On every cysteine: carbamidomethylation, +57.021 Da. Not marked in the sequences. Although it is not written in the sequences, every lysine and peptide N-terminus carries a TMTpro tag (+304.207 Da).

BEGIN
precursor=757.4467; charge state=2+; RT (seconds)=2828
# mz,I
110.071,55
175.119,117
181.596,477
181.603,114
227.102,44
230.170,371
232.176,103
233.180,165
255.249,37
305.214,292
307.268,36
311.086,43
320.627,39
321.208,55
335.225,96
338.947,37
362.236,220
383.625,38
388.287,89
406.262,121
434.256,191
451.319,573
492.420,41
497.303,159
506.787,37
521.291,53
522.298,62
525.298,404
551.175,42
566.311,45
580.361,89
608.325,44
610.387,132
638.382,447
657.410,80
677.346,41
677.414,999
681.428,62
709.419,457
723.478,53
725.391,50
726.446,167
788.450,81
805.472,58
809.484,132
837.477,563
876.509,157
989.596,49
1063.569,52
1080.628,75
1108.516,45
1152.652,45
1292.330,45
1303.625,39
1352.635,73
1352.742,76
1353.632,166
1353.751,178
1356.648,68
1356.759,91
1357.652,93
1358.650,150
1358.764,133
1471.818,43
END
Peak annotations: 451.319 (y1), 580.361 (y2), 677.414 (y3), 805.472 (y4), 876.509 (y5), 989.596 (y6), 1152.652 (y7), 362.236 (b1), 525.298 (b2), 638.382 (b3), 709.419 (b4), 837.477 (b5), 1063.569 (b7), 788.450 (y4-NH3), 497.303 (a2), 610.387 (a3), 681.428 (a4), 809.484 (a5), 227.102 (int. PE), 305.214 (cleaved tag)
Leading candidate: GYLAQPEK 99%
Mods: only the fixed ones
Precursor mass error: -0.6 ppm
Matched intensity: 55%
Cleavages seen: 7 of 7
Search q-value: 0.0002
From protein: NAD-capped RNA hydrolase NUDT12 (Nudt12, Q9DCN1)
Location: 186-193
Measured neutral mass: 1512.879 Da

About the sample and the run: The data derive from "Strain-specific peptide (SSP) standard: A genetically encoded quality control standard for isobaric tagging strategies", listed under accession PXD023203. Material from Mus musculus was analysed. Sample conditions: material: liver; mixed channels: liver from 8 mouse strains (129S1/SvImJ, A/J, C57BL/6J, CAST/EiJ, NOD/ShiLtJ, NZO/HlLtJ, PWK/PhJ, WSB/EiJ). The digesting enzyme was trypsin. Acquisition: HCD on Orbitrap Eclipse.